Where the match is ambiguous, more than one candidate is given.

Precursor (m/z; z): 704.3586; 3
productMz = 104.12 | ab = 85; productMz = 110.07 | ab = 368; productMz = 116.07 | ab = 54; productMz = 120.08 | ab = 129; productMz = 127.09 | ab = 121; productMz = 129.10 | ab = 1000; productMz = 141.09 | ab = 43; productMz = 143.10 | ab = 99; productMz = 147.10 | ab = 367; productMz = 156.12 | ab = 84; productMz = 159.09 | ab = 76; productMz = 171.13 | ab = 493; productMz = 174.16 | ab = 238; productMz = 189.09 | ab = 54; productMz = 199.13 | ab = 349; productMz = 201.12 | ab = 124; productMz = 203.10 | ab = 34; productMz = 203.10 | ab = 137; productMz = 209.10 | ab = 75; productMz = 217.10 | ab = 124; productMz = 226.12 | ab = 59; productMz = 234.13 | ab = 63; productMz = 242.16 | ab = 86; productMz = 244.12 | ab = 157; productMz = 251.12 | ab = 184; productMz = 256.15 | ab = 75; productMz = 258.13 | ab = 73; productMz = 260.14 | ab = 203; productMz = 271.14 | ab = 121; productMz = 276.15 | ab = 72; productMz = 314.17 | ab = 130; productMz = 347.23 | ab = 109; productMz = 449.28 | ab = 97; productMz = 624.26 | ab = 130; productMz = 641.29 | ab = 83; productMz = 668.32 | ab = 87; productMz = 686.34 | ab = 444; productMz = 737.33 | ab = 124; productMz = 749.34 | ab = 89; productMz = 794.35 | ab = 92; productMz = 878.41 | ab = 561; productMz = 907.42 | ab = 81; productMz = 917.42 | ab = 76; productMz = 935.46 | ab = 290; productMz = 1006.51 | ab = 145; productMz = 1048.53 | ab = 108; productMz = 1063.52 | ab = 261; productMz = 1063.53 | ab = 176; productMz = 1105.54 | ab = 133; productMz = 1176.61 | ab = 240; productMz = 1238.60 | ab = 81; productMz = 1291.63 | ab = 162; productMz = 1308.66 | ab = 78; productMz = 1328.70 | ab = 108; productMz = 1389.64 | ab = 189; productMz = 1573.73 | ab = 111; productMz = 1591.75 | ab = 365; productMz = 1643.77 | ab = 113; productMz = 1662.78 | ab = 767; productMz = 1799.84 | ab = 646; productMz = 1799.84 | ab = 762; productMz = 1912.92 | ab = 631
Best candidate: VVIHAGQDDLGKGDTEESLK
P(correct): 99%
Formula: C89H147N25O34; Precursor error: -0.1 ppm; Intensity explained: 39%; Bonds covered: 10 of 19; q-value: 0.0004; Observed mass: 2110.054 Da; Residues the ladder does not order: G6-D8, G13-E17, S18-K20
Fragment matches: {"347.23": "y3", "878.41": "y8", "1006.51": "y9", "1063.53": "y10", "1176.61": "y11", "1291.63": "y12", "1591.75": "y15", "1662.78": "y16", "1799.84": "y17", "1912.92": "y18", "449.28": "b4", "935.46": "b9", "1048.53": "b10", "1389.64": "y13-NH3", "1573.73": "y15-H2O", "110.07": "imm. H"}

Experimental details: Digestion: trypsin.